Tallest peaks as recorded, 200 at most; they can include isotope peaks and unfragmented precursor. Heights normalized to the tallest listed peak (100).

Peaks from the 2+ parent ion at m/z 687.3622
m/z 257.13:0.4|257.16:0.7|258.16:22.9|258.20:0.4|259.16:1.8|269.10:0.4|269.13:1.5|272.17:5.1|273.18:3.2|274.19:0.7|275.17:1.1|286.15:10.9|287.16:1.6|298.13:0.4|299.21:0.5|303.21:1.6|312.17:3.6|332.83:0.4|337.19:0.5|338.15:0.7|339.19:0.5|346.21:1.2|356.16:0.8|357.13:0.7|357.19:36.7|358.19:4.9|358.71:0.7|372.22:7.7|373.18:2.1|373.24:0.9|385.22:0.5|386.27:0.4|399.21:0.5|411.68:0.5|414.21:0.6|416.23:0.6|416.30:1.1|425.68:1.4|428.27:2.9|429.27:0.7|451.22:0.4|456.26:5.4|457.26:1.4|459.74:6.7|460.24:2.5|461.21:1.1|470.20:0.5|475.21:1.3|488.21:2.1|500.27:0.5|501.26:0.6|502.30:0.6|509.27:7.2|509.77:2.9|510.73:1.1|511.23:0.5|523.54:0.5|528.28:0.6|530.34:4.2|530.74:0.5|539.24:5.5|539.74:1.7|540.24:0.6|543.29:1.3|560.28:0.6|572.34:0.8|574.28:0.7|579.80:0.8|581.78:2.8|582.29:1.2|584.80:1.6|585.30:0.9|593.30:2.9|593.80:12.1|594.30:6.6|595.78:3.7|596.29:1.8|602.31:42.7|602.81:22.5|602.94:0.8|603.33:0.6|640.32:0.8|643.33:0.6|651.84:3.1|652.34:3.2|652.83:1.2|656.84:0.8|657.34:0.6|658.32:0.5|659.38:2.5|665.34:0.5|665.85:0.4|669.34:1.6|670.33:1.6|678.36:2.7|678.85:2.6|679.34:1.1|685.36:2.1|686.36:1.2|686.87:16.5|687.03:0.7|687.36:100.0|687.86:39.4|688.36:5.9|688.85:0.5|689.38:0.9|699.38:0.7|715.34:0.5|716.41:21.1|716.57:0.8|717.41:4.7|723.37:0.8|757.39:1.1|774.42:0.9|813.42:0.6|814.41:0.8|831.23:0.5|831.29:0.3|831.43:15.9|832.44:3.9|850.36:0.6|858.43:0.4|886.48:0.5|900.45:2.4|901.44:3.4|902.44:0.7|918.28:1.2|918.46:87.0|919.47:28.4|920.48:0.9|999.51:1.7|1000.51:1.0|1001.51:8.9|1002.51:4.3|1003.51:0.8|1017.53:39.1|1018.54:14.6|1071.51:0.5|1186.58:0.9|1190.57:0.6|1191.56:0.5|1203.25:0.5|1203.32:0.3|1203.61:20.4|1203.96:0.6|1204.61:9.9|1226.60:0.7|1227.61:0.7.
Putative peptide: AVWVSDGENLKR, 99%
Modifications: none
Theoretical neutral mass: 1372.7099 Da
Intensity explained: 83%
Bond coverage: 10 of 11
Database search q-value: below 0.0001
Protein's organism: Myxococcus xanthus
Residues whose order the peaks leave open: K11-R12
Labelled peaks: [(687.36, "precursor^2+"), (918.46, "y8"), (602.31, "y10^2+"), (687.86, "precursor^2+ 13C"), (1017.53, "y9"), (357.19, "b3"), (919.47, "y8 13C"), (258.16, "int(VW-28)"), (602.81, "y10^2+ 13C"), (716.41, "y6"), (1203.61, "y10"), (831.43, "y7"), (1018.54, "y9 13C"), (593.80, "y10-17^2+"), (286.15, "int(VW)"), (1204.61, "y10 13C"), (509.27, "y9^2+"), (459.74, "y8^2+"), (594.30, "y10-17^2+ 13C"), (688.36, "precursor^2+ 13C2"), (456.26, "b4"), (358.19, "b3 13C"), (717.41, "y6 13C"), (530.34, "y4"), (832.44, "y7 13C"), (901.44, "y8-17"), (652.34, "y11^2+ 13C"), (651.84, "y11^2+"), (593.30, "y10-18^2+"), (428.27, "a4"), (509.77, "y9^2+ 13C"), (678.36, "precursor-18^2+"), (678.85, "precursor-17^2+"), (460.24, "y8^2+ 13C"), (900.45, "y8-18"), (488.21, "int(WVSD)"), (259.16, "int(VW-28) 13C"), (303.21, "y2"), (287.16, "int(VW) 13C"), (457.26, "b4 13C"), (543.29, "b5"), (416.30, "y3"), (1186.58, "y10-17"), (920.48, "y8 13C2"), (429.27, "a4 13C"), (358.71, "y6^2+"), (699.38, "y6-17"), (902.44, "y8-17 13C"), (643.33, "y11-17^2+"), (813.42, "y7-18"), (1071.51, "b10"), (715.34, "b7"), (658.32, "b6"), (500.27, "y9-18^2+"), (451.22, "y8-17^2+")]

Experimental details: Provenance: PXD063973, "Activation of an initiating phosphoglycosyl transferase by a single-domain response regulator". Species sampled: Myxococcus xanthus DK 1622. Experimental condition: strain: DK1622 background; material: cells. Digestion: trypsin. Fragmentation by HCD; spectra measured on Orbitrap Exploris 480.